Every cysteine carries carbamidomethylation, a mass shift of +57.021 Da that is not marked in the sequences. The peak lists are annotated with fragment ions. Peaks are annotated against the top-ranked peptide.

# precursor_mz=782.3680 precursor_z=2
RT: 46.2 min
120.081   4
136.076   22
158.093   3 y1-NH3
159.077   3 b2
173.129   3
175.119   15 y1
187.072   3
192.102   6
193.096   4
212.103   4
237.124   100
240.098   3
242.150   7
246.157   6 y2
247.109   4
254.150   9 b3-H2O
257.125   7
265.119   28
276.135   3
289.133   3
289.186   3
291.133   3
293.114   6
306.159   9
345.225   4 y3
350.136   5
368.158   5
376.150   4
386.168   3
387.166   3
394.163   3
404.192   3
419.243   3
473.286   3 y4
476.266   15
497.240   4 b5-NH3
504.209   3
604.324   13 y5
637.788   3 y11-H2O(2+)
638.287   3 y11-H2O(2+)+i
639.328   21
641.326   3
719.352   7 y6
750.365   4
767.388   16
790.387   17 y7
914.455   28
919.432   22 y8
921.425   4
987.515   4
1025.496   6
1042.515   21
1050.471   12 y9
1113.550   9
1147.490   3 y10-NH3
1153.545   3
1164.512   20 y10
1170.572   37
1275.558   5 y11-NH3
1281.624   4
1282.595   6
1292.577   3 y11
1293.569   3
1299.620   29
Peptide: GTLQNMEADMQVAR
Reliability: 0.99
Formula: C62H106N20O23S2
Error: +2.1 ppm
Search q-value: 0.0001
Another precursor seems to contribute: TYEGAQFQYGIMR, charge 2, m/z 782.37; its peaks: b2 265.119, y2 306.159, b3 394.163, y3 419.243, y4 476.266, y5 639.328, y6 767.388, y7 914.455, y8 1042.515, y9 1113.550, y10 1170.572, y11 1299.620

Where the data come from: Proteolysis: trypsin. Fragmented using HCD.